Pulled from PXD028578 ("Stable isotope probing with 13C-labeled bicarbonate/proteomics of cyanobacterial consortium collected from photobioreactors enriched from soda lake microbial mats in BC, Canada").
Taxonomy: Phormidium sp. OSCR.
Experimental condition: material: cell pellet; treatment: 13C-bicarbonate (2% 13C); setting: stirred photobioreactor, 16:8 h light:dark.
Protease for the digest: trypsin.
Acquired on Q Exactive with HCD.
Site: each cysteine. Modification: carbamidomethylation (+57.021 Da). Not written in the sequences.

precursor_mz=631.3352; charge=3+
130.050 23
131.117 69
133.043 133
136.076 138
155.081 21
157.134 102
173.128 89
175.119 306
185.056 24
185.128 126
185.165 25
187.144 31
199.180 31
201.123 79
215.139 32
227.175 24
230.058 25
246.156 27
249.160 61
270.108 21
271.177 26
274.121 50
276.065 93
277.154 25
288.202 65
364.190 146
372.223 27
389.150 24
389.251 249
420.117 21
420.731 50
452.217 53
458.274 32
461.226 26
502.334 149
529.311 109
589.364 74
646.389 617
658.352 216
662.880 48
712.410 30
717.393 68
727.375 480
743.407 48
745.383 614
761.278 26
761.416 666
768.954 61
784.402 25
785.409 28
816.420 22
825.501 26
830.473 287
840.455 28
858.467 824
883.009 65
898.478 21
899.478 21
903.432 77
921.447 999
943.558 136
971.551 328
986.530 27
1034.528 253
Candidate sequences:
1. RLTSAESLLCDGSITLR: 99%
PTMs: only the fixed ones
Chemical formula: C78H138N24O28S
Mass error: +0.2 ppm
Matched intensity: 87%
Cleavages seen: 13 of 16
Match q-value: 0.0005
Observed mass: 1890.984 Da
Peptide ends: one end was not made by the enzyme
Identified fragments: 175.119 = y1; 288.202 = y2; 389.251 = y3; 502.334 = y4; 589.364 = y5; 646.389 = y6; 761.416 = y7; 921.447 = y8; 461.226 = y8 2+; 1034.528 = y9; 458.274 = b4; 529.311 = b5; 658.352 = b6; 745.383 = b7; 858.467 = b8; 971.551 = b9; 271.177 = y2-NH3; 372.223 = y3-NH3; 743.407 = y7-H2O; 903.432 = y8-H2O; 452.217 = y8-H2O 2+; 727.375 = b7-H2O; 364.190 = b7-H2O 2+; 840.455 = b8-H2O; 420.731 = b8-H2O 2+; 717.393 = a7; 830.473 = a8; 943.558 = a9; 173.128 = SL-CO internal; 187.144 = LT-CO internal; 199.180 = LL-CO internal; 201.123 = SL internal; 215.139 = LT internal; 227.175 = LL internal; 274.121 = LC internal; 276.065 = CD internal; 389.150 = LCD internal; 420.117 = CDGS internal; 133.043 = imm(C(cam))